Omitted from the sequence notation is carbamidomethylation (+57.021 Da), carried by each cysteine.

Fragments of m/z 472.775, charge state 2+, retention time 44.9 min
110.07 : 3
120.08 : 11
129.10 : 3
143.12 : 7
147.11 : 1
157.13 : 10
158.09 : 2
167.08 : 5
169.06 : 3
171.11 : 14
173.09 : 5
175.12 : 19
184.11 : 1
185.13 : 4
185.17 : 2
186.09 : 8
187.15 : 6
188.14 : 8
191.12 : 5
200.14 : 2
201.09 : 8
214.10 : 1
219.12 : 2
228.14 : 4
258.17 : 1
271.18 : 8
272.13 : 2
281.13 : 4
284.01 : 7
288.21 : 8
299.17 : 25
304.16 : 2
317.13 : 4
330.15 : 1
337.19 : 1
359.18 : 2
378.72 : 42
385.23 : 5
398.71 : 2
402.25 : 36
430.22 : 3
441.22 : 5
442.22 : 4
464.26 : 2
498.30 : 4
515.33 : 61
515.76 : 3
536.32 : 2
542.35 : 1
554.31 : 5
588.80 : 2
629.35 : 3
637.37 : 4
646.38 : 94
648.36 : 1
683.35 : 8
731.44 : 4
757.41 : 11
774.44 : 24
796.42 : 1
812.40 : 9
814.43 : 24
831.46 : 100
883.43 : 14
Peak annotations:
y1 +R: 175.12
y2 +L: 288.21
y3 +N: 402.25
y4 +I: 515.33
y4++: 258.17
y5 +M: 646.38
y6 +Q: 774.44
y7 +G: 831.46
b2 +LG: 171.11
b3 +Q: 299.17
b4 +M: 430.22
y1-NH3: 158.09
y3-NH3: 385.23
y4-NH3: 498.30
y5-NH3: 629.35
y6-NH3: 757.41
y7-NH3: 814.43
a2: 143.12
a3: 271.18
precursor-NH3++: 464.26
internal GQ: 186.09
internal IN-CO: 200.14
internal IN: 228.14
internal GQM: 317.13
internal MIN: 359.18
Possible identities:
1) LGQMINLR (prob. 0.99)
PTMs: none
Matched intensity: 70%
Neutral mass: 943.535 Da

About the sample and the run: The material is from Homo sapiens. Fragmentation technique: HCD.